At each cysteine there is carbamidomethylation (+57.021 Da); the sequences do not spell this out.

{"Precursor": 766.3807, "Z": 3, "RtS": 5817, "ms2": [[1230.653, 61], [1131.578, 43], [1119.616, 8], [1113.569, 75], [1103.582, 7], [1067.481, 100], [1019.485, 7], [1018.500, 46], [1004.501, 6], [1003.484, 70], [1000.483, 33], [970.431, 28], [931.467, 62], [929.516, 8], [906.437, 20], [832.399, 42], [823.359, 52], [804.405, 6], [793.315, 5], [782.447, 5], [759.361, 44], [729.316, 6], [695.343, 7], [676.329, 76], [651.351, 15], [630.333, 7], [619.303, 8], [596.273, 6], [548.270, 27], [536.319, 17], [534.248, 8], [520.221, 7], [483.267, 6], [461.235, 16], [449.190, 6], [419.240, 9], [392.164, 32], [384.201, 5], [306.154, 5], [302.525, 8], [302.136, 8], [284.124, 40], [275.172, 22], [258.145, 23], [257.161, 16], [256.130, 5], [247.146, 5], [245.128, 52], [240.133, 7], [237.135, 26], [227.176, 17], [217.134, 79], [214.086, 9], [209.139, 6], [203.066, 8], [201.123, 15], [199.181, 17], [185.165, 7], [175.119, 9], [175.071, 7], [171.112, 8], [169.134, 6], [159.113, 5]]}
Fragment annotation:
175.071: a2
201.123: internal-SL
203.066: b2
209.139: internal-VH-CO
217.134: internal-PF-CO
237.135: internal-VH
245.128: internal-PF
247.146: internal-VF
257.161: y2-H2O
258.145: y2-NH3
275.172: y2
284.124: b3-H2O
302.136: b3
384.201: internal-FVH
392.164: internal-PFM(+15.99)
461.235: y4
520.221: internal-PFM(+15.99)GA
534.248: y10^2
548.270: y5
596.273: b5
619.303: y6
676.329: y7
695.343: b6
759.361: y8-CH4SO
804.405: a7
823.359: y8
832.399: b7
906.437: y9-CH4SO
931.467: b8
970.431: y9
1000.483: b9-H2O
1003.484: y10-CH4SO
1018.500: b9
1067.481: y10
1103.582: a10
1113.569: b10-H2O
1131.578: b10
1230.653: b11
Best candidate: DSVFFVHVSLVPFM(+15.99)GASGEQK
Confidence in the match: near certain, 99%
Share of listed intensity explained: 85%; Bonds covered: 16 of 20; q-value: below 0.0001

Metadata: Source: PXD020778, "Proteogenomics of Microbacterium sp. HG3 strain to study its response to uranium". Origin (species): Microbacterium sp. Sample details: strain: HG3. Peptides were generated by digestion with trypsin. Spectra from Q Exactive HF.